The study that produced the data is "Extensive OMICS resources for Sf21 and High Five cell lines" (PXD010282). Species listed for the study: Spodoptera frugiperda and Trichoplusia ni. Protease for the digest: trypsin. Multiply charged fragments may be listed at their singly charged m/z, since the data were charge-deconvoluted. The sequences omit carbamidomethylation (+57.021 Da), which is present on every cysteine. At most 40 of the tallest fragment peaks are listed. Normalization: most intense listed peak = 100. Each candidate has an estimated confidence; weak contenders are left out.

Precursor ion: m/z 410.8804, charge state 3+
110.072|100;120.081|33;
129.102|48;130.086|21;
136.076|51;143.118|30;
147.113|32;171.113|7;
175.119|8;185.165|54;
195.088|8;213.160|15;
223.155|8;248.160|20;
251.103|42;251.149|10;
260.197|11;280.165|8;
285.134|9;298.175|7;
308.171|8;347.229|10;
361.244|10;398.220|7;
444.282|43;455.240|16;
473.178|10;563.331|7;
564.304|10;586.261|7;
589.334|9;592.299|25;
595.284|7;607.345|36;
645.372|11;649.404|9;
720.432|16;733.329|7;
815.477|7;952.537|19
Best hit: DYHGLFHITK
Reliability: 99%
Alternative assignments: -
PTMs: none | Elemental formula: C58H83N15O15 | Theoretical neutral mass: 1229.6193 Da | Matched intensity: 66% | Bonds covered: 8 of 9 | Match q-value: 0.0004
Identified fragments: 147.113 (y1), 248.160 (y2), 361.244 (y3), 645.372 (y5), 815.477 (y7), 952.537 (y8), 473.178 (b4), 586.261 (b5), 733.329 (b6), 129.102 (y1-H2O), 130.086 (y1-NH3), 251.103 (a2), 143.118 (int. GL-CO), 171.113 (int. GL), 195.088 (int. HG), 223.155 (int. HI-CO), 251.149 (int. HI), 285.134 (int. FH), 308.171 (int. HGL), 398.220 (int. LFH), 455.240 (int. HGLF), 110.072 (imm. H), 120.081 (imm. F), 136.076 (imm. Y)